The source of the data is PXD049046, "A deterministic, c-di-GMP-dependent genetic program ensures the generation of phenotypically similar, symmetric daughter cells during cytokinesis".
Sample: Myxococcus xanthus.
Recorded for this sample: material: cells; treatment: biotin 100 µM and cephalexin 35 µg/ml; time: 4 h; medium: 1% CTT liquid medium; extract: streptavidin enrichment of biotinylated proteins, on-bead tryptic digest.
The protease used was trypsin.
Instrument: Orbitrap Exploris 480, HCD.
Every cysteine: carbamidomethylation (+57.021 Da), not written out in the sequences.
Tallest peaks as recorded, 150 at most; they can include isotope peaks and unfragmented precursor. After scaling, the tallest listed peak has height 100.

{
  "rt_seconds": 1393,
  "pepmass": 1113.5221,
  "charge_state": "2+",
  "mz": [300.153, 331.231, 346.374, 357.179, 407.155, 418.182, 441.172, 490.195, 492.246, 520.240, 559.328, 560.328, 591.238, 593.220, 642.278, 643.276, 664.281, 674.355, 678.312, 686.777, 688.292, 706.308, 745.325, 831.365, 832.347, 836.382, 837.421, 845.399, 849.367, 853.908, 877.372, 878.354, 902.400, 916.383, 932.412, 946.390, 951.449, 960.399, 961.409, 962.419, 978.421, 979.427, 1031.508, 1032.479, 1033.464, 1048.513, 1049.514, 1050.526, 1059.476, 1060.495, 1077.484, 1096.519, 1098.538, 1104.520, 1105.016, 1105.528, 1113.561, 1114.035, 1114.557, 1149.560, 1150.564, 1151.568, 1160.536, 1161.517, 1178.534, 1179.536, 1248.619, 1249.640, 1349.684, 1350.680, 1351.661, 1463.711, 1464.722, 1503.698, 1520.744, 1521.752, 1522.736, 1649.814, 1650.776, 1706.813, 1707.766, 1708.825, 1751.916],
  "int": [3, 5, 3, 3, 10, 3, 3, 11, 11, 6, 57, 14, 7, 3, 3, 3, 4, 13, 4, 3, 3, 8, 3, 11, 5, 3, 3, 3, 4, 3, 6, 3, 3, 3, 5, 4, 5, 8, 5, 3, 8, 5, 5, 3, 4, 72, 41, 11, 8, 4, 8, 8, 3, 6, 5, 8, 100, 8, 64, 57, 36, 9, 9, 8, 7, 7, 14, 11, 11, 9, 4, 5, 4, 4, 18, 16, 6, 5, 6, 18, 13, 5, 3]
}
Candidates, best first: {"LDAGYGEGNTVTPNYDPMIAK": 0.99}
Mods: none
Formula: C97H148N24O34S
Intensity explained: 64%
Bonds covered: 15 of 20
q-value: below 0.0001
Neutral mass: 2225.030 Da
Order not fixed by the main ion series: L1-A3, P17-M18, I19-K21
Peak identities: {"331.231": "y3 +IAK", "559.328": "y5 +PM", "674.355": "y6 +D", "837.421": "y7 +Y", "951.449": "y8 +N", "1048.513": "y9 +P", "1149.560": "y10 +T", "1248.619": "y11 +V", "1349.684": "y12 +T", "1463.711": "y13 +N", "1520.744": "y14 +G", "1649.814": "y15 +E", "1706.813": "y16 +G", "853.908": "y16^2", "300.153": "b3 +LDA", "357.179": "b4 +G", "520.240": "b5 +Y", "706.308": "b7 +GE", "877.372": "b9 +GN", "978.421": "b10 +T", "1077.484": "b11 +V", "1178.534": "b12 +T", "1503.698": "y14-NH3", "845.399": "y16-NH3^2", "688.292": "b7-H2O", "745.325": "b8-H2O", "960.399": "b10-H2O", "1059.476": "b11-H2O", "1160.536": "b12-H2O", "1161.517": "b12-NH3", "492.246": "a5", "678.312": "a7", "1104.520": "precursor-H2O^2", "407.155": "internal DAGY", "490.195": "internal PNYD", "560.328": "y5 13C", "961.409": "b10-H2O 13C", "962.419": "b10-H2O 13C2", "979.427": "b10 13C", "1049.514": "y9 13C", "1050.526": "y9 13C2", "1105.016": "precursor-H2O^2 13C", "1150.564": "y10 13C", "1151.568": "y10 13C2", "1179.536": "b12 13C", "1350.680": "y12 13C", "1464.722": "y13 13C", "1521.752": "y14 13C"}